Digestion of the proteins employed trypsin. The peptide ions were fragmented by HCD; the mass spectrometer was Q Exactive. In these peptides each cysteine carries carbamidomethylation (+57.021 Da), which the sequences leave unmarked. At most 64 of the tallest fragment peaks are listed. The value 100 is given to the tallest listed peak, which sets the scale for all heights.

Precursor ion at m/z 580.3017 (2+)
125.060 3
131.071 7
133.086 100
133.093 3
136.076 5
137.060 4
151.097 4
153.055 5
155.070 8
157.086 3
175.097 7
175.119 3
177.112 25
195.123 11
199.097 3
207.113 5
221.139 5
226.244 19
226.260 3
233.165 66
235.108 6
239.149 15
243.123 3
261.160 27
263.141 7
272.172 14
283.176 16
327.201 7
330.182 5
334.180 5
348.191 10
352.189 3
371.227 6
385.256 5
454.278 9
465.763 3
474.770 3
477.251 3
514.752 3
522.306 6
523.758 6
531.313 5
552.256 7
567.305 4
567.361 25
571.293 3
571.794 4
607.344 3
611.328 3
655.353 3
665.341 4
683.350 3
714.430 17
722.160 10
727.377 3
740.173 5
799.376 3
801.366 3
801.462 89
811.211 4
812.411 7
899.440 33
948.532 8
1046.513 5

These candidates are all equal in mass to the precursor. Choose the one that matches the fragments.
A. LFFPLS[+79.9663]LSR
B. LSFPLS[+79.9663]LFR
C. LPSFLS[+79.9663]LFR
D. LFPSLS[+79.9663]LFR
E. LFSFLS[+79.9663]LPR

The peptide is LFSFLS[+79.9663]LPR (E).

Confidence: near certain
Marked peaks: 801.46: y7-H3PO4, 233.17: a2, 899.44: y7, 261.16: b2, 567.36: y5-H3PO4, 714.43: y6-H3PO4, 272.17: y2, 348.19: b3, 454.28: y4-H3PO4, 948.53: y8-H3PO4, 552.26: y4, 812.41: y6, 235.11: internal-FS, 523.76: y8^2+, 330.18: b3-H2O, 1046.51: y8, 207.11: internal-FS-CO, 385.26: y3, 531.31: parent-H3PO4^2+, 665.34: y5, 571.79: parent-NH3^2+, 477.25: b4-H2O, 175.12: y1, 571.29: parent-H2O^2+, 474.77: y8-H3PO4^2+, 514.75: y8-H2O^2+